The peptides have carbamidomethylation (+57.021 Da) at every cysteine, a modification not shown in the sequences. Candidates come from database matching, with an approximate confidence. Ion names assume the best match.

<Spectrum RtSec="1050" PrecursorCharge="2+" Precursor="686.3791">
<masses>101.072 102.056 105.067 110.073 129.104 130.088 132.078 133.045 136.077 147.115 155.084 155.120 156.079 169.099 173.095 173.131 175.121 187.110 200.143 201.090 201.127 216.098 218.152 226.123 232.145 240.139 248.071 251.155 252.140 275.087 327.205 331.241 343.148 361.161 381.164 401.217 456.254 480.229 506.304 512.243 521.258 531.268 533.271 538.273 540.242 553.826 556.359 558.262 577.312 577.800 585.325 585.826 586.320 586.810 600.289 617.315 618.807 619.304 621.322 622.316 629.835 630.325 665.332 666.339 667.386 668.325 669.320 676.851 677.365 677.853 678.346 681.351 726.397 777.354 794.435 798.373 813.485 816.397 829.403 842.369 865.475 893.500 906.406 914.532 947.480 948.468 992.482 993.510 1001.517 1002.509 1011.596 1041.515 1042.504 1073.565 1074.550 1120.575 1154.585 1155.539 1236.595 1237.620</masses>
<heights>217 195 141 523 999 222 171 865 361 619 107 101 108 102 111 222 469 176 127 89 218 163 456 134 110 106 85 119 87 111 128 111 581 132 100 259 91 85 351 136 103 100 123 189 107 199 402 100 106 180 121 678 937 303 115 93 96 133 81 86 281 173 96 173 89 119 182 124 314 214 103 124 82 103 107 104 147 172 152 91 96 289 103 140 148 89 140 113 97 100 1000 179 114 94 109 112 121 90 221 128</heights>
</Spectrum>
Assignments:
* 147.115 = y1
* 218.152 = y2
* 331.241 = y3
* 556.359 = y5
* 813.485 = y7
* 914.532 = y8
* 1011.596 = y9
* 506.304 = y9(2+)
* 586.320 = y10(2+)
* 629.835 = y11(2+)
* 201.127 = b2
* 361.161 = b3
* 816.397 = b7
* 1041.515 = b9
* 521.258 = b9(2+)
* 1154.585 = b10
* 577.800 = b10(2+)
* 129.104 = y1-18
* 130.088 = y1-17
* 200.143 = y2-18
* 667.386 = y6-18
* 577.312 = y10-18(2+)
* 621.322 = y11-17(2+)
* 343.148 = b3-18
* 798.373 = b7-18
* 512.243 = b9-18(2+)
* 173.131 = a2
* 677.365 = p-18(2+)
* 677.853 = p-17(2+)
* 327.205 = int(PTK)
* 101.072 = Imm-Q
* 102.056 = Imm-E
* 133.045 = Imm-C(cam)
Call: LSCPTKEPQIAK
Conf.: 0.99
Runners-up: none
Mods: only the fixed ones; Calculated mass: 1370.7228 Da; Mass error: +15.2 ppm; Bond coverage: 9 of 11; From protein: Protein O-glucosyltransferase 3 (POGLUT3, Q7Z4H8); Position in protein: 154-165; Organism: Homo sapiens; Observed mass: 1370.744 Da; Cleavage: one end was not made by the enzyme; Order not fixed by the main ion series: K6-E7, P8-Q9

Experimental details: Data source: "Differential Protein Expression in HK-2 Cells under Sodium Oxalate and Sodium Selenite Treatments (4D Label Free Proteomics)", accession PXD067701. Source species: Homo sapiens. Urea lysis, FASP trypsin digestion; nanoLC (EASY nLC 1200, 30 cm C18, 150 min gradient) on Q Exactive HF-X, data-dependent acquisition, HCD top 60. Experimental condition: strain: HK-2; material: cells. Peptides were produced with trypsin as the protease. Acquired with HCD fragmentation.